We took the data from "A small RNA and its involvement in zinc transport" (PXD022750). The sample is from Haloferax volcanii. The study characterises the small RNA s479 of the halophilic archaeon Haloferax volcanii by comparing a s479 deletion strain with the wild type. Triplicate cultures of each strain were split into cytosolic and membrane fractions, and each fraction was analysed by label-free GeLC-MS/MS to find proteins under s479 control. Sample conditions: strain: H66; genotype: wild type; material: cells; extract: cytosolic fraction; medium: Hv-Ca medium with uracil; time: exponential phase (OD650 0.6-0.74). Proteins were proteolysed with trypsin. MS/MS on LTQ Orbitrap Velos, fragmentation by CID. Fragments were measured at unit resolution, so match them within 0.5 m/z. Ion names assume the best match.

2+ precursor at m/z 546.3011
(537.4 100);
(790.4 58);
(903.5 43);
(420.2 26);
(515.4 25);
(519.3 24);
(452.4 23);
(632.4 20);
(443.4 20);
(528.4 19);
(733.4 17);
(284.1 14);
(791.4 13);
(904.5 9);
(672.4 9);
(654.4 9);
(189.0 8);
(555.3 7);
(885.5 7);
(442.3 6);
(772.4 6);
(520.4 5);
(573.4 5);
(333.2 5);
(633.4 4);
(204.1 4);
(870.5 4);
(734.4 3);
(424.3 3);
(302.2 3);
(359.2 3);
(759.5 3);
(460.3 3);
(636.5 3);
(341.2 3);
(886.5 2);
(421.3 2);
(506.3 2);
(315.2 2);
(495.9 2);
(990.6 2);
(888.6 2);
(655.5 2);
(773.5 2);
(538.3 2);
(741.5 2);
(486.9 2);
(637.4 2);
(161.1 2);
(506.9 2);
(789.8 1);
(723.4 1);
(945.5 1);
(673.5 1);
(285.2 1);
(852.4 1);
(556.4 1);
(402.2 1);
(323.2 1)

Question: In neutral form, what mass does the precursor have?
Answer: 1090.588 Da. Working: subtract the proton mass 1.00728 from the m/z, then multiply by 2.

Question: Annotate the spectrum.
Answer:
204.1 → y2 +GK
333.2 → y3 +E
420.2 → y4 +S
519.3 → y5 +V
632.4 → y6 +L
733.4 → y7 +T
790.4 → y8 +G
903.5 → y9 +L
452.4 → y9^2
990.6 → y10 +S
495.9 → y10^2
189.0 → b2 +TS
302.2 → b3 +L
359.2 → b4 +G
460.3 → b5 +T
573.4 → b6 +L
672.4 → b7 +V
759.5 → b8 +S
945.5 → b10 +EG
315.2 → y3-18
772.4 → y8-18
885.5 → y9-18
443.4 → y9-18^2
284.1 → b3-18
341.2 → b4-18
442.3 → b5-18
555.3 → b6-18
654.4 → b7-18
870.5 → b9-18
161.1 → a2
537.4 → precursor-18^2
421.3 → y4+i
520.4 → y5+i
556.4 → b6-18+i
633.4 → y6+i
655.5 → b7-18+i
673.5 → b7+i
734.4 → y7+i
791.4 → y8+i
904.5 → y9+i

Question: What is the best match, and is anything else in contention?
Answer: TSLGTLVSEGK
Probability correct: 99%